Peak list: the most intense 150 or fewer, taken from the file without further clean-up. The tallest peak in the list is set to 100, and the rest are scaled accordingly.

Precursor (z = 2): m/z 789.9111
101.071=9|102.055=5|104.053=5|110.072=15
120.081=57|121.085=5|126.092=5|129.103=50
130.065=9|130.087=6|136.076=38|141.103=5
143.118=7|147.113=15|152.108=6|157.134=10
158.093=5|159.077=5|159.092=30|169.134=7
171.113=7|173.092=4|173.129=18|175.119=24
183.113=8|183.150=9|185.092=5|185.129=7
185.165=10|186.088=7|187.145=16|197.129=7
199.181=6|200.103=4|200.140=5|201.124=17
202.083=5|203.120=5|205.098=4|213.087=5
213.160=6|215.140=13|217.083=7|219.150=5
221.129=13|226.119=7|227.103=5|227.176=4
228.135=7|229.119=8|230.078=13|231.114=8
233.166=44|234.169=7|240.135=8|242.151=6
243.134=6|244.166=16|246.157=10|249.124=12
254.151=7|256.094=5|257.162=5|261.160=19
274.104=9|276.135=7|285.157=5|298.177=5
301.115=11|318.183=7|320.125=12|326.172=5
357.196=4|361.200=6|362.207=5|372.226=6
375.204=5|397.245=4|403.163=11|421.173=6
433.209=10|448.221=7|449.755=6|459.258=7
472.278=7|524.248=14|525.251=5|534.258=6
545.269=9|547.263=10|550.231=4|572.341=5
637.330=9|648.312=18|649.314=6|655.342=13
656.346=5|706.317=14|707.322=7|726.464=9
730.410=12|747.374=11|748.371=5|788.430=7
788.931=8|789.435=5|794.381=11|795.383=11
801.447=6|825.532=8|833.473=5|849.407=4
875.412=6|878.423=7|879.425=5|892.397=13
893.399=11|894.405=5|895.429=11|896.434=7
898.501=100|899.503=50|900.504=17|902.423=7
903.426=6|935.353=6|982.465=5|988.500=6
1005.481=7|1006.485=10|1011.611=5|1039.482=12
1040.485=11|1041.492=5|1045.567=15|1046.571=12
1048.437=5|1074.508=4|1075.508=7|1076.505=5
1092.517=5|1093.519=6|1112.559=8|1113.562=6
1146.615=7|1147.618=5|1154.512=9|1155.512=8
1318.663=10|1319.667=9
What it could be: {"LFGDTFPAGTLSGAPK": "near certain"}
Formula: C73H111N17O22
Theoretical neutral mass: 1577.8090 Da
Precursor mass error: -0.8 ppm
Observed mass: 1577.808 Da
Stretches of unproven order: L1-F2, G9-T10, G13-A14
Annotated peaks:
898.501: y10
120.081: imm(F)
899.503: y10 iso1
129.103: y1-H2O
233.166: a2
261.160: b2
900.504: y10 iso2
244.166: y2
1045.567: y11
147.113: y1
1046.571: y11 iso1
730.410: y8
320.125: internal-FGD
433.209: b4
1318.663: y14
1319.667: y14 iso1
274.104: internal-GDT
226.119: internal-PAG
318.183: b3
1146.615: y12
234.169: a2 iso1
459.258: y5
534.258: b5
801.447: y9
372.226: y4
130.087: y1-NH3
449.755: y10++
421.173: internal-FGDT
1147.618: y12 iso1
572.341: y6
298.177: y3-NH3
121.085: imm(F) iso1
256.094: internal-GDT-H2O
357.196: y8-NH3++

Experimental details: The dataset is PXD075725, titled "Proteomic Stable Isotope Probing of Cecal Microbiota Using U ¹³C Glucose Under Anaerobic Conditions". Conditions of this sample: organism: mouse cecal microbiota; treatment: 100% U-13C glucose labelling; medium: deoxygenated M9 medium with 0.3 g/L sodium thioglycolate; setting: anaerobic incubation. The proteins underwent trypsin digestion. The measurements used Orbitrap Fusion Lumos as the mass spectrometer and HCD for fragmentation.